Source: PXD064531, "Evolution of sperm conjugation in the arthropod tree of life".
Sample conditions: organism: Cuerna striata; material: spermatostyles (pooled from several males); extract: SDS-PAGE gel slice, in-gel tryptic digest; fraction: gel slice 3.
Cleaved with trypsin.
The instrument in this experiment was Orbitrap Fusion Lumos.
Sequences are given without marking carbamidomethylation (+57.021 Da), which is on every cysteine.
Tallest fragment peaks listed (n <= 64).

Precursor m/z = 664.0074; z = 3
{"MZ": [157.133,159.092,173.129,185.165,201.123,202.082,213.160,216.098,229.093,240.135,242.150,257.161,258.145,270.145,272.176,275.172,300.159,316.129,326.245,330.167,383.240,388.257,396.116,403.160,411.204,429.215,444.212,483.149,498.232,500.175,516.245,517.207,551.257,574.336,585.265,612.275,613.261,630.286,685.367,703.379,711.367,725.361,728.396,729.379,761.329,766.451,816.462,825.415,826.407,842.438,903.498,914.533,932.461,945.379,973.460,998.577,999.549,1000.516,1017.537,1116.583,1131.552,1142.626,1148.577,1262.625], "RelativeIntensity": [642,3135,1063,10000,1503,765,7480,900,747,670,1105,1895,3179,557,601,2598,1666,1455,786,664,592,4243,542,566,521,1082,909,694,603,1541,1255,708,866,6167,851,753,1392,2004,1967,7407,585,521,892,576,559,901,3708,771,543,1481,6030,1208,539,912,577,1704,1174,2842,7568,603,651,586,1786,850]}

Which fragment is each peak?
- immonium W, 159.092
- IS-CO internal, 173.129
- a2, 185.165
- IS internal, 201.123
- SN internal, 202.082
- b2, 213.160
- NN internal, 229.093
- LQ internal, 242.150
- y2-H2O, 257.161
- y2-NH3, 258.145
- y2, 275.172
- EW internal, 316.129
- b3, 326.245
- SIE internal, 330.167
- y3, 388.257
- SSNN internal, 403.160
- IEW-H2O internal, 411.204
- IEW internal, 429.215
- NSIE internal, 444.212
- SIEW internal, 516.245
- y4, 574.336
- y5-H2O, 685.367
- y5, 703.379
- b7-NH3, 711.367
- b7, 728.396
- y6, 816.462
- b8-NH3, 825.415
- b8, 842.438
- y7, 903.498
- y8-NH3, 1000.516
- y8, 1017.537
- y9-NH3, 1131.552
- y9, 1148.577
- y10, 1262.625

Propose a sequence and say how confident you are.
* IVISSNNNMNSIEWLQK	confident, 99%

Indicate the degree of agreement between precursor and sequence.
The expected m/z is 664.0069, making the error +0.7 ppm.